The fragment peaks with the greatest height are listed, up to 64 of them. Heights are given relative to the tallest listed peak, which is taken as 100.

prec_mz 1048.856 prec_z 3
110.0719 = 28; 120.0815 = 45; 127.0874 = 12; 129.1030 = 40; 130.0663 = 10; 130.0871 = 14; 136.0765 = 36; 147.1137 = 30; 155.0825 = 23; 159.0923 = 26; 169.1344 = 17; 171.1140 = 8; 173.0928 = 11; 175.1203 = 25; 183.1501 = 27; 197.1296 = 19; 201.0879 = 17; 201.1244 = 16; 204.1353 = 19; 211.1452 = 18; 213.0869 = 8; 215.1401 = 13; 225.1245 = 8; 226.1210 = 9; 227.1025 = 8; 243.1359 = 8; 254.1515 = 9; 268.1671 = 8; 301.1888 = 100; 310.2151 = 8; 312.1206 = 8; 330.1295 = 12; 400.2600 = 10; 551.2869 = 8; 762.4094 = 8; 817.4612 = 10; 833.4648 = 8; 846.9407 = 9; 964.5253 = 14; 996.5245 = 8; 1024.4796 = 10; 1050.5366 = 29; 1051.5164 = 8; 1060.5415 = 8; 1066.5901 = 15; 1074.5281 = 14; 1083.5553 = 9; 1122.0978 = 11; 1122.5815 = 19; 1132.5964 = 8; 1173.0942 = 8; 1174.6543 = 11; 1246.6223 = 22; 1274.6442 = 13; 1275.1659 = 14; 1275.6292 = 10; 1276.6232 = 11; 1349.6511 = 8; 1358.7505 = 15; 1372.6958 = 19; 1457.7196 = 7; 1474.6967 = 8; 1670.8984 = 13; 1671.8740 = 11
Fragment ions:
* 175.1203 = y(1) +R
* 817.4612 = y(9)
* 964.5253 = y(10) +F
* 1174.6543 = y(12) +PI
* 1358.7505 = y(14) +PS
* 1670.8984 = y(17) +PNT
* 1274.6442 = y(25)++
* 1372.6958 = y(27)++ +PV
* 201.0879 = b(2) +EA
* 330.1295 = b(3) +E
* 1474.6967 = b(14)
* 312.1206 = b(3)-H2O
* 173.0928 = a(2)
* 254.1515 = int(PVG)
* 268.1671 = int(APV)
* 120.0815 = immonium F
ID: EAEAPVGFTPPQLDPNTPSPIFGGSTGGLLR and a sodium ion in place of a proton (+21.982 Da), position not fixed by the fragments
How sure: low

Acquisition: Cleavage enzyme: trypsin. Fragmentation was done with HCD.